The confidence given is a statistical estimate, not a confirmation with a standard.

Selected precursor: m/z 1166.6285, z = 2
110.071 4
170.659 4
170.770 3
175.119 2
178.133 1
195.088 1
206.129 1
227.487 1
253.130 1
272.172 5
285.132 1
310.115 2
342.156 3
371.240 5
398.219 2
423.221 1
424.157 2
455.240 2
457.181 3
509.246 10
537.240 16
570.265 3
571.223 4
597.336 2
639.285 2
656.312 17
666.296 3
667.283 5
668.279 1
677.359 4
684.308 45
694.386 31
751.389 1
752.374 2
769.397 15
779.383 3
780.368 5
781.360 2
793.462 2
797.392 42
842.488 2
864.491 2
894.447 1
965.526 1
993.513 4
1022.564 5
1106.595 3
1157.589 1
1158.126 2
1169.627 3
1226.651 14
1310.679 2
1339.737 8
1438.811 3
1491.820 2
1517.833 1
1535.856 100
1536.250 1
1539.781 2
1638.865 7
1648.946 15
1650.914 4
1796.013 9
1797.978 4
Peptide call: LNDGHFIPVLGFGTAVPPEVPR
Probability correct: 0.99
Molecular formula: C109H166N28O29; Explained intensity: 91%; Bonds covered: 15 of 21; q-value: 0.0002; Observed mass: 2331.242 Da; Order not shown by the fragments: L1-H5, G13-T14, P18-E19
Fragment assignments: Imm-H = 110.071; y1 = 175.119; internal-GH = 195.088; y2 = 272.172; internal-HF = 285.132; internal-DGH = 310.115; internal-GHF = 342.156; y3 = 371.240; internal-HFI = 398.219; internal-VPPE = 423.221; internal-NDGH = 424.157; internal-GHFI = 455.240; internal-DGHF = 457.181; a5 = 509.246; b5 = 537.240; y5 = 597.336; a6 = 656.312; b6-H2O = 666.296; b6-NH3 = 667.283; y6-NH3 = 677.359; b6 = 684.308; y6 = 694.386; a7 = 769.397; b7-H2O = 779.383; b7-NH3 = 780.368; y7 = 793.462; b7 = 797.392; y8 = 864.491; b8 = 894.447; b9 = 993.513; y10 = 1022.564; b10 = 1106.595; p-NH3²⁺ = 1158.126; y11 = 1169.627; y12 = 1226.651; b12 = 1310.679; y13 = 1339.737; y14 = 1438.811; y15-H2O = 1517.833; y15 = 1535.856; b15 = 1539.781; b16 = 1638.865; y16 = 1648.946; y17 = 1796.013

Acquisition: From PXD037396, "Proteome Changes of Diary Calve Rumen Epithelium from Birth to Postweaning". The sample was prepared from Bos taurus. Protein cleavage by trypsin. Fragmentation by HCD; spectra measured on Q Exactive HF.